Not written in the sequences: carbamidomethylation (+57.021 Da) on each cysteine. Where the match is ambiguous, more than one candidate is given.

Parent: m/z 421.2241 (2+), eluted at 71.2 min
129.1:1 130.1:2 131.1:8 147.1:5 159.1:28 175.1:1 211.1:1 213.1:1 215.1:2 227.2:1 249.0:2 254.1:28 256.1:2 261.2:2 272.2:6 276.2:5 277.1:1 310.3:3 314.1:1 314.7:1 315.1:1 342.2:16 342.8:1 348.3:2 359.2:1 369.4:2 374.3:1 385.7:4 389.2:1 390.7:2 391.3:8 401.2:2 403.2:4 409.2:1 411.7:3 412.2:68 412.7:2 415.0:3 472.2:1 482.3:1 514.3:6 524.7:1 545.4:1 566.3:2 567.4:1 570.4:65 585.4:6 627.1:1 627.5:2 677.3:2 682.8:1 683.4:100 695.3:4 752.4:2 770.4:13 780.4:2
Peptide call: ASLFFEK 99%
Modifications: none | Elemental formula: C41H60N8O11 | Error: -5.4 ppm | Share of listed intensity explained: 83% | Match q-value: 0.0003 | Protein: UDP-N-acetylglucosamine--peptide N-acetylglucosaminyltransferase SPINDLY (AB1Y20_001486, A0AB34K8I6) | Position in protein: 339-345 | Species: Prymnesium parvum | Precursor neutral mass: 840.434 Da | Residues whose order the peaks leave open: none
Annotated peaks:
* 147.1 = y1+
* 276.2 = y2+
* 570.4 = y4+
* 683.4 = y5+
* 342.2 = y5++
* 770.4 = y6+
* 385.7 = y6++
* 159.1 = b2+
* 272.2 = b3+
* 566.3 = b5+
* 695.3 = b6+
* 254.1 = b3-H2O+
* 401.2 = b4-H2O+
* 677.3 = b6-H2O+
* 131.1 = a2+
* 391.3 = a4+
* 412.2 = precursor-H2O++

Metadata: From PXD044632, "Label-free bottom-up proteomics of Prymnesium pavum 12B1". The biological material was derived from Prymnesium parvum. Recorded for this sample: strain: 12B1; material: lyophilized cell pellet; extract: tryptic peptides (urea/SDS lysate). Peptides were produced with trypsin as the protease. Spectra from Orbitrap Fusion, fragmentation method CID. The fragment scans are low resolution (about ±0.5 m/z).